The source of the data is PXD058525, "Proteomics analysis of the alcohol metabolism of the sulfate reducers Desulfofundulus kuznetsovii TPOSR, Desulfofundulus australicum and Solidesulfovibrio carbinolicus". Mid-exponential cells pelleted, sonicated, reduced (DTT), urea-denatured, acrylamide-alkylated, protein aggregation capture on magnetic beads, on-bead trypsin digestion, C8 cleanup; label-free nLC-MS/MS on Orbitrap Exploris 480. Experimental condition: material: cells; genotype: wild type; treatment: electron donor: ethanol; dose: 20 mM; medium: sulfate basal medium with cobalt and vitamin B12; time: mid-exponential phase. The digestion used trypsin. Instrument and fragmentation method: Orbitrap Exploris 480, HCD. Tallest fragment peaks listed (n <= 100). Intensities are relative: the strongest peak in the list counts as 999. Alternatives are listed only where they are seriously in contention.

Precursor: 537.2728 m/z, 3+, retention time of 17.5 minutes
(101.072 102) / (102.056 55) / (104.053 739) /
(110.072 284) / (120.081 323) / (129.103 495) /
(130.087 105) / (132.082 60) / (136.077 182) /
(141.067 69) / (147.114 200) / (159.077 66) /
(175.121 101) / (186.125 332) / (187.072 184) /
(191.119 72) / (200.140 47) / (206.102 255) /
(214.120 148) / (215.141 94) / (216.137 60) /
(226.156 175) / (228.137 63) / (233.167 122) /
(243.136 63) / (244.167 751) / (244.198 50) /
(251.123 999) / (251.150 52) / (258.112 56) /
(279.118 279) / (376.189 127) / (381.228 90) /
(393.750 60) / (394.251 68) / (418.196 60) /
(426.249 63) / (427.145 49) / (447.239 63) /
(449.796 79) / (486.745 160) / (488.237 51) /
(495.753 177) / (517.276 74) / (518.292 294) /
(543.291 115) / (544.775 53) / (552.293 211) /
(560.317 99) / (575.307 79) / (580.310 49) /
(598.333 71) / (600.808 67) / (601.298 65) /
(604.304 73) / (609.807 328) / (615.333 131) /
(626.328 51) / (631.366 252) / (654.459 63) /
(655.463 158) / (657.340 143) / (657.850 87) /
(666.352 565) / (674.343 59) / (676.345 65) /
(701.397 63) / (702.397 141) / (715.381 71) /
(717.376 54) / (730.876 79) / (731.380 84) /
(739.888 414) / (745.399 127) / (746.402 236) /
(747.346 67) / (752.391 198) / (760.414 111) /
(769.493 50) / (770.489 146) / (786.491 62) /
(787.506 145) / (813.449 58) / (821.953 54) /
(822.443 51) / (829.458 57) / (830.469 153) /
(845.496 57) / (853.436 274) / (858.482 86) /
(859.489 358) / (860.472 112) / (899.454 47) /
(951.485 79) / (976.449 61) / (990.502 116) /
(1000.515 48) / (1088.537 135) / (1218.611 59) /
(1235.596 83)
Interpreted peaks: 147.114 = y1+, 244.167 = y2+, 381.228 = y3+, 191.119 = y3++, 615.333 = y5+, 752.391 = y6+, 853.436 = y7+, 990.502 = y8+, 495.753 = y8++, 552.293 = y9++, 1218.611 = y10+, 609.807 = y10++, 666.352 = y11++, 739.888 = y12++, 279.118 = b2+, 129.103 = y1-H2O+, 130.087 = y1-NH3+, 226.156 = y2-H2O+, 486.745 = y8-H2O++, 543.291 = y9-H2O++, 600.808 = y10-H2O++, 601.298 = y10-NH3++, 657.340 = y11-H2O++, 730.876 = y12-H2O++, 731.380 = y12-NH3++, 251.123 = a2+, 251.150 = int. IH, 376.189 = int. FID, 104.053 = imm. M, 110.072 = imm. H, 120.081 = imm. F, 136.077 = imm. Y
Best candidate: MFIDIHTHAYHPK
Certainty: near certain
Also possible: none found
Modified residues: none | Intensity explained: 55% | Backbone bonds with an ion: 11 of 12